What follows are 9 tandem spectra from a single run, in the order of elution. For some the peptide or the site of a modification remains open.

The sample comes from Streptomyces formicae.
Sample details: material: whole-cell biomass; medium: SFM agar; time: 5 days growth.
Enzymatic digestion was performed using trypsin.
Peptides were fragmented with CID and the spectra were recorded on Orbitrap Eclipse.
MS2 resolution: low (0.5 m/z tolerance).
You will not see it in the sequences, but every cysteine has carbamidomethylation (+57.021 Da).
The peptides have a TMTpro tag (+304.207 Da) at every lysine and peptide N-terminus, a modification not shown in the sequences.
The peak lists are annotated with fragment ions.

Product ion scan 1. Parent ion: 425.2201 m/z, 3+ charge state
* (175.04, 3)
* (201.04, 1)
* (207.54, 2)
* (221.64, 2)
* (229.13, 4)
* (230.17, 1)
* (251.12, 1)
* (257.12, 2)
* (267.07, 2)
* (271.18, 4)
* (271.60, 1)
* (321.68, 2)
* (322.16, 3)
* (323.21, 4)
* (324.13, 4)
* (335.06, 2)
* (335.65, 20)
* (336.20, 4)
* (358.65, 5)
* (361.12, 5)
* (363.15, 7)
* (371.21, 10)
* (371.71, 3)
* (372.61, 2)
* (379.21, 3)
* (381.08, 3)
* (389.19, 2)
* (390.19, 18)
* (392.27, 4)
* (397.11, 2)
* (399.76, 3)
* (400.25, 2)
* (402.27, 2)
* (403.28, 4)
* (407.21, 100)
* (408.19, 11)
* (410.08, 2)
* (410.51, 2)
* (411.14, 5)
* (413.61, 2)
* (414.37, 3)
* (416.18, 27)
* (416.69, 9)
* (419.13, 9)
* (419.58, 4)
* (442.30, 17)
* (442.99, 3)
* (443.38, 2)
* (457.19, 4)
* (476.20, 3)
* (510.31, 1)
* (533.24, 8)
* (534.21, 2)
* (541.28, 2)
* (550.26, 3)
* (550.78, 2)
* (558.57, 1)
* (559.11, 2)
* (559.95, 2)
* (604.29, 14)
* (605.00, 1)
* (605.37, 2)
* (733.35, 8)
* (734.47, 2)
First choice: unknown

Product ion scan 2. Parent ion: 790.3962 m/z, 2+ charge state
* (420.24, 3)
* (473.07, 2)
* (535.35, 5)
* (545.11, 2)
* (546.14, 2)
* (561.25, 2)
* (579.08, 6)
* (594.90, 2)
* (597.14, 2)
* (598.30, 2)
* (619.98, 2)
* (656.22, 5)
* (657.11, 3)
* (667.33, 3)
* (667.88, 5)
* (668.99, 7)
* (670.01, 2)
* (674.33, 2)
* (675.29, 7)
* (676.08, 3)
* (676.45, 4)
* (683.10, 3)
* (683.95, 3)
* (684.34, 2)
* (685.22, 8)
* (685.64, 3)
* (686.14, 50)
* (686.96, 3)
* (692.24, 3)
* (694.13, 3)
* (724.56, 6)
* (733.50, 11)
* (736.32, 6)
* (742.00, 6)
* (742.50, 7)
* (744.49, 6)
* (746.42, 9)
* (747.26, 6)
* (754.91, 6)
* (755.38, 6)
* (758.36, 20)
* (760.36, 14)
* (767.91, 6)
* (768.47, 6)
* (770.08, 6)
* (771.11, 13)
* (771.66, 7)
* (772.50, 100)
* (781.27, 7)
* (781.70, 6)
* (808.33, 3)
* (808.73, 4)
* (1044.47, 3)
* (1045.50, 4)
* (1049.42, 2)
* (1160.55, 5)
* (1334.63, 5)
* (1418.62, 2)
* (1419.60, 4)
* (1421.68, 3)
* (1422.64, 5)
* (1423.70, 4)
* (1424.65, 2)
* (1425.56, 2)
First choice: not identified

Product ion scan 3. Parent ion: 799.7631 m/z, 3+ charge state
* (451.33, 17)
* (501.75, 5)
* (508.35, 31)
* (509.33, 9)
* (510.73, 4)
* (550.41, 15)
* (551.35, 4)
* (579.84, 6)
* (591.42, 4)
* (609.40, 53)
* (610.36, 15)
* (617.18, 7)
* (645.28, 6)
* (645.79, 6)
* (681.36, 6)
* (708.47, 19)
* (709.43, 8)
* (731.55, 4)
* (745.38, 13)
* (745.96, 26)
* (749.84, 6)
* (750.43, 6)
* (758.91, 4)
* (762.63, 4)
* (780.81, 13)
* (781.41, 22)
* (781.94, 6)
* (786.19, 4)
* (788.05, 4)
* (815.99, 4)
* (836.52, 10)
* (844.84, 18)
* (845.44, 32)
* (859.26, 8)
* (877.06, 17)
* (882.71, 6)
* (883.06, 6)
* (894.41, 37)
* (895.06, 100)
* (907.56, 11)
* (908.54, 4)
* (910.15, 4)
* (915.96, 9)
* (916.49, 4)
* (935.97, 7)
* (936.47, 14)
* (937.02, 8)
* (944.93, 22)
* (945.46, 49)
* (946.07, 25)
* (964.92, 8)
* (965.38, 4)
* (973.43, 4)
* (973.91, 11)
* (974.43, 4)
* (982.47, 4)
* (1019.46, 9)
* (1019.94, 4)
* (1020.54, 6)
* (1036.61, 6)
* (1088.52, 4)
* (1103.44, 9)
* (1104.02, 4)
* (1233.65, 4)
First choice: not identified

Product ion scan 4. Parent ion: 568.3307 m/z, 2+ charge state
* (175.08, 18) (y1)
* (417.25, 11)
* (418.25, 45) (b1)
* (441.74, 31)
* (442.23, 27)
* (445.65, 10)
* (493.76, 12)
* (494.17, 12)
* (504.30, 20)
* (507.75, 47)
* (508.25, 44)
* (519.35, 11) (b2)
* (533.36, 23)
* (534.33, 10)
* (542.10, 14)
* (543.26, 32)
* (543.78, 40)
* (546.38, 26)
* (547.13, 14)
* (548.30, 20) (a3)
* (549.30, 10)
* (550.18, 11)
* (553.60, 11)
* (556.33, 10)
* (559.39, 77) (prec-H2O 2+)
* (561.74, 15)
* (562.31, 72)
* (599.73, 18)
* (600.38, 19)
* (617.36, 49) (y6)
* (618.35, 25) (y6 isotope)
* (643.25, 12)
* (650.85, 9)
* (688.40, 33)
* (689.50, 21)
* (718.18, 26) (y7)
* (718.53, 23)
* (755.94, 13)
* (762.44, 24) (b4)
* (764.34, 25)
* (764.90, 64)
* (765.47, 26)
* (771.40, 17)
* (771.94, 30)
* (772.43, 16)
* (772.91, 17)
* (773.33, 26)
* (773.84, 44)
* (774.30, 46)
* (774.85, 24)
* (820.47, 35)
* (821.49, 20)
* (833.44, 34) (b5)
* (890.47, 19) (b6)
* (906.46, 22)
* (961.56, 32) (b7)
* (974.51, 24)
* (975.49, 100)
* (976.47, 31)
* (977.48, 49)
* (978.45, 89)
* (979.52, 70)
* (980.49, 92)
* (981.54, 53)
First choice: LTGWAGAR, probability 90%

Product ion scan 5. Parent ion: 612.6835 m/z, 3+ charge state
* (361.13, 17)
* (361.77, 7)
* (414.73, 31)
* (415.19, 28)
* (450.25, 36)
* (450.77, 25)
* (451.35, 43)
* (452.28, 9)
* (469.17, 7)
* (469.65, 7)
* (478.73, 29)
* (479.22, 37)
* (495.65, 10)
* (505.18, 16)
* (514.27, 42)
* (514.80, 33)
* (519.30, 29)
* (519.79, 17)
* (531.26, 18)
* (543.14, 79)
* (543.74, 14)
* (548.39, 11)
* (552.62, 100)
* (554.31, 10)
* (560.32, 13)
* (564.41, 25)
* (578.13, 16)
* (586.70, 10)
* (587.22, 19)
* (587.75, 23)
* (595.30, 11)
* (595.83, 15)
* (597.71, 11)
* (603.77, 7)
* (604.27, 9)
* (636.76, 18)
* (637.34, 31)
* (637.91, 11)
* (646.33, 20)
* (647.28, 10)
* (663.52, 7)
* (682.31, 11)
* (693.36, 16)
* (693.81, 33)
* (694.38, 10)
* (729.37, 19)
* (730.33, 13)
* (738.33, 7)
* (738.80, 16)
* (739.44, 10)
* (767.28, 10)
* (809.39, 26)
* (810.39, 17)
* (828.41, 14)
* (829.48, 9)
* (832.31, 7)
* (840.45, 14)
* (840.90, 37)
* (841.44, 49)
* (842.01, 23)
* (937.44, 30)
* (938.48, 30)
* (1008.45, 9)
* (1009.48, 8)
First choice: not identified

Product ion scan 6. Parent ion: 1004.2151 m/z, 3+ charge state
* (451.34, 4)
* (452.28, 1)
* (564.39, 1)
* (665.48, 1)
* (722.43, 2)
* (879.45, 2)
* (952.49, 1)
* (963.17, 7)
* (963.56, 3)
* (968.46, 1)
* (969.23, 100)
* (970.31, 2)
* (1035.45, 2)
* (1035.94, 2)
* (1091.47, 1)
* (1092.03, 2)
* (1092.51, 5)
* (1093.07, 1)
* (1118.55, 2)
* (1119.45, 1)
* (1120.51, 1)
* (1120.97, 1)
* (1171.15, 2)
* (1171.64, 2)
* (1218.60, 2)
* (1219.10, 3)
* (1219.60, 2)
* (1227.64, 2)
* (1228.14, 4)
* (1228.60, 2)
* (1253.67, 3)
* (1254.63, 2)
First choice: no confident match

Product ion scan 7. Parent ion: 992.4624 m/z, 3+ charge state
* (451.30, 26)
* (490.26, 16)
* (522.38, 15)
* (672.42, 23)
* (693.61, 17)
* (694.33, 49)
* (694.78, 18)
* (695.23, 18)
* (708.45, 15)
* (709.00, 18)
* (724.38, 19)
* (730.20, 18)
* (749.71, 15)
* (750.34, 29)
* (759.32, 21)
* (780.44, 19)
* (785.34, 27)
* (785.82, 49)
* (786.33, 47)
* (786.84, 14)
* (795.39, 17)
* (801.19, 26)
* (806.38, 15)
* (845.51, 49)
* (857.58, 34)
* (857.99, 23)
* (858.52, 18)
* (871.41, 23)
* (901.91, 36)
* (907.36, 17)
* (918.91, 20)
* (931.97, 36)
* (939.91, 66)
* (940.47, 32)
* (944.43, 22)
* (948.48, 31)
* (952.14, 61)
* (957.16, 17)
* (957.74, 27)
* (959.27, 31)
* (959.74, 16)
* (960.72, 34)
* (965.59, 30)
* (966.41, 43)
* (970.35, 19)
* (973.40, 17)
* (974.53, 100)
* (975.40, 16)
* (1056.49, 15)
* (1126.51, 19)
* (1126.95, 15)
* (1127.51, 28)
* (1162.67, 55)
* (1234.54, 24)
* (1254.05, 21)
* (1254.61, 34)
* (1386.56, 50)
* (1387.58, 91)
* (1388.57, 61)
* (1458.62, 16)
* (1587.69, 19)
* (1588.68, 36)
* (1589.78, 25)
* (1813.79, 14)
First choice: no peptide assigned

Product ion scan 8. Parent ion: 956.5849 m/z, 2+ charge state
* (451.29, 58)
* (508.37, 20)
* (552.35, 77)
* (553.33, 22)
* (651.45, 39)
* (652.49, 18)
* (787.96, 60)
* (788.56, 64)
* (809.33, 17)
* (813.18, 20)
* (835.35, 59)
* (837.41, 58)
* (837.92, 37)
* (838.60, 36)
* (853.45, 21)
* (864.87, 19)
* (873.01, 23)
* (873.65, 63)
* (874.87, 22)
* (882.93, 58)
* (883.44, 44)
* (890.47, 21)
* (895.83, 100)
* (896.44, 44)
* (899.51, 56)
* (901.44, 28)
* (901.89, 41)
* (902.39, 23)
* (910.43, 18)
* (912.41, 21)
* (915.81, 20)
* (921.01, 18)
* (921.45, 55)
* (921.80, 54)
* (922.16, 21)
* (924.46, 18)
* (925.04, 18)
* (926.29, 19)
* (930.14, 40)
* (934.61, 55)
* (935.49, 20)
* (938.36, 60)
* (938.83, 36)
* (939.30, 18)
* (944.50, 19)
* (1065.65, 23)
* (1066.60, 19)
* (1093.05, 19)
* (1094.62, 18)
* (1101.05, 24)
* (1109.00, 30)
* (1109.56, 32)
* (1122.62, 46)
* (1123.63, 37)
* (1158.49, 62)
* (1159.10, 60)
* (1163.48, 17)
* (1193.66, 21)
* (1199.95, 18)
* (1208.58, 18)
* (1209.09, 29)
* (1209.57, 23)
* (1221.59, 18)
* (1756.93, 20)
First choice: not identified

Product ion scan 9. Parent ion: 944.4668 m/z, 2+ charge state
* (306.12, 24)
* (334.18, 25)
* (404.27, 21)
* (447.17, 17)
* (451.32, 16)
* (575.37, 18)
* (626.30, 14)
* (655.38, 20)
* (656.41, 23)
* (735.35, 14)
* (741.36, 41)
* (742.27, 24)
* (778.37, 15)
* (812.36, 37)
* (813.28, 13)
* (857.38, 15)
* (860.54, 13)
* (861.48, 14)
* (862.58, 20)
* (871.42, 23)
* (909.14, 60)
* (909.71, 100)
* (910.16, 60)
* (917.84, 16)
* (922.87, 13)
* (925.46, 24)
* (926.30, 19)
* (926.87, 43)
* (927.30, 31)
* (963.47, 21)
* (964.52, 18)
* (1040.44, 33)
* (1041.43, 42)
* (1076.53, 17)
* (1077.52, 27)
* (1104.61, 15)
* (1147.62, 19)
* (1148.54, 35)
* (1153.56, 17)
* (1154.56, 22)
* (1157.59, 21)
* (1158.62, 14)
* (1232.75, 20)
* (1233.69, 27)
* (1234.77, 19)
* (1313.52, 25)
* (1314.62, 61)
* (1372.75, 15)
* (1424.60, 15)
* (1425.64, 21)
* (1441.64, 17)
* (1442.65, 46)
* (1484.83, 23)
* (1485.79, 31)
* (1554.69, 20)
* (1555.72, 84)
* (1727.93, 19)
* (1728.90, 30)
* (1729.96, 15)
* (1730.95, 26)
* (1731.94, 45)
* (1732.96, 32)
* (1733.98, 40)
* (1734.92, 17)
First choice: unknown